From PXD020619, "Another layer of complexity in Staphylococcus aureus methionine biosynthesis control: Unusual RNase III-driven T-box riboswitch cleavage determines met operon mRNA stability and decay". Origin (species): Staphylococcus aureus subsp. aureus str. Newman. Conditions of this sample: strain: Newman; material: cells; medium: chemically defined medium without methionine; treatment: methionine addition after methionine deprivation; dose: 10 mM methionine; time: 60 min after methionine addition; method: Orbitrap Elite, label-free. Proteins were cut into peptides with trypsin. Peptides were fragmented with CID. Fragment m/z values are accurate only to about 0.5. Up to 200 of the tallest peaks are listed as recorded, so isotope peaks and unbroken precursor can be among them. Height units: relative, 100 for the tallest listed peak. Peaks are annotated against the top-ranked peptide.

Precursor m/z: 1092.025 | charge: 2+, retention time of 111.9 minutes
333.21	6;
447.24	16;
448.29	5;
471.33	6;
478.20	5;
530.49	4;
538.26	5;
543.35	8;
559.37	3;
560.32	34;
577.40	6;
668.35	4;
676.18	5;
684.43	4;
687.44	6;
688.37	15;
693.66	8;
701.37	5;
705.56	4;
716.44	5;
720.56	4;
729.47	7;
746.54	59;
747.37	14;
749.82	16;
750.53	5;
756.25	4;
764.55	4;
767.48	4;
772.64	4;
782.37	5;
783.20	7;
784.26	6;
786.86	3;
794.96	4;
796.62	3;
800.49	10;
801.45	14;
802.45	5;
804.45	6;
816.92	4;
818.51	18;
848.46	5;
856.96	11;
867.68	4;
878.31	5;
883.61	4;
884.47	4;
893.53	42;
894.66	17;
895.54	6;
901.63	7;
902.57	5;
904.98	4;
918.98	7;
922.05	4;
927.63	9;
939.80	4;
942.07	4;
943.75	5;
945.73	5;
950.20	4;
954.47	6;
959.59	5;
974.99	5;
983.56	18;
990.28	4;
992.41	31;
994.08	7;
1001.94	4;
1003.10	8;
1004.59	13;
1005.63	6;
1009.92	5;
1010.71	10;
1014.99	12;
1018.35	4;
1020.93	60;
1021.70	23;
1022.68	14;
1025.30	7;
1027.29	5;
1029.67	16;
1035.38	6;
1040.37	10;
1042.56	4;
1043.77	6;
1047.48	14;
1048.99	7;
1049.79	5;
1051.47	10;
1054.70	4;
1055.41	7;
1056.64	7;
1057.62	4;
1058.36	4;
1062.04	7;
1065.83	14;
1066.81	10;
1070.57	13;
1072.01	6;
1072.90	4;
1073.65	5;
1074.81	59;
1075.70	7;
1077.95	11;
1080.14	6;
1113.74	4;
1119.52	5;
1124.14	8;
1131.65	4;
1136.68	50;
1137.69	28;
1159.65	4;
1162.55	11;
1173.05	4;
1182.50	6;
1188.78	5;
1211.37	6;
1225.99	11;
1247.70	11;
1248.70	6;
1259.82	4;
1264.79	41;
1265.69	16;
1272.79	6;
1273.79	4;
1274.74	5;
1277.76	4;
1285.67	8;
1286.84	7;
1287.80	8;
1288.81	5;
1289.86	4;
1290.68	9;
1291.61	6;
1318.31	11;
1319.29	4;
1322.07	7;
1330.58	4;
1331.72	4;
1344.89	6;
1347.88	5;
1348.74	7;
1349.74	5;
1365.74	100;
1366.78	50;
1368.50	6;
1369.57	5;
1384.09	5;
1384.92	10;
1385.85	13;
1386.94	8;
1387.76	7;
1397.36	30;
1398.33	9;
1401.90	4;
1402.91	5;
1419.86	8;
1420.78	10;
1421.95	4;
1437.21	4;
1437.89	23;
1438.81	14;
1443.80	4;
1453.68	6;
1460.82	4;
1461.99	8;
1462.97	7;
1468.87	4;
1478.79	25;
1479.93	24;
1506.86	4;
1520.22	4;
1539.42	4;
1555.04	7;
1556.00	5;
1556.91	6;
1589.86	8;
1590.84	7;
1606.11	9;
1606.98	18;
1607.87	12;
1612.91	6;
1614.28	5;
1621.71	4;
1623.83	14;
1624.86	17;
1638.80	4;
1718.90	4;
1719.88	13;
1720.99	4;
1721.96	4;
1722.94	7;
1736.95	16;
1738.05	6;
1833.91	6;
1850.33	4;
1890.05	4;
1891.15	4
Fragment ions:
- y3, 333.21
- y4, 447.24
- y4 isotope, 448.29
- b5-H2O, 559.37
- y5, 560.32
- b5, 577.40
- b6-H2O, 687.44
- b6-NH3, 688.37
- b6, 705.56
- y6-NH3, 729.47
- y6, 746.54
- y6 isotope, 747.37
- b7-H2O, 800.49
- b7-NH3, 801.45
- b7-NH3 isotope, 802.45
- b7, 818.51
- y7, 893.53
- y7 isotope, 894.66
- b8-H2O, 901.63
- y16++, 992.41
- y8-NH3, 1004.59
- y8-NH3 isotope, 1005.63
- b9-H2O, 1029.67
- b9, 1047.48
- y9, 1136.68
- y9 isotope, 1137.69
- b10, 1162.55
- y10-NH3, 1247.70
- y10-NH3 isotope, 1248.70
- y10, 1264.79
- y10 isotope, 1265.69
- b11-H2O, 1272.79
- b11, 1290.68
- b11 isotope, 1291.61
- y11-NH3, 1348.74
- y11-NH3 isotope, 1349.74
- y11, 1365.74
- y11 isotope, 1366.78
- b12-H2O, 1419.86
- b12-NH3, 1420.78
- b12-NH3 isotope, 1421.95
- b12, 1437.89
- b12 isotope, 1438.81
- y12-H2O, 1460.82
- y12, 1478.79
- y12 isotope, 1479.93
- y13-NH3, 1589.86
- y13-NH3 isotope, 1590.84
- y13, 1606.98
- y13 isotope, 1607.87
- b13, 1623.83
- b13 isotope, 1624.86
- b14-H2O, 1718.90
- b14-NH3, 1719.88
- b14-NH3 isotope, 1720.99
- y14, 1721.96
- b14, 1736.95
- b14 isotope, 1738.05
- b15-NH3, 1833.91
- b16-H2O, 1890.05
- b16-H2O isotope, 1891.15
Suggested sequence: VTFNDQLTQDQFWLNGEK
Probability: 99%
Modified residues: none
Calculated mass: 2182.0331 Da
Matched intensity: 49%
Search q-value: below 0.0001
Protein: diphosphomevalonate decarboxylase (mvaD, A0A0H3K6I2)
Position in protein: 47-64
Organism: Staphylococcus aureus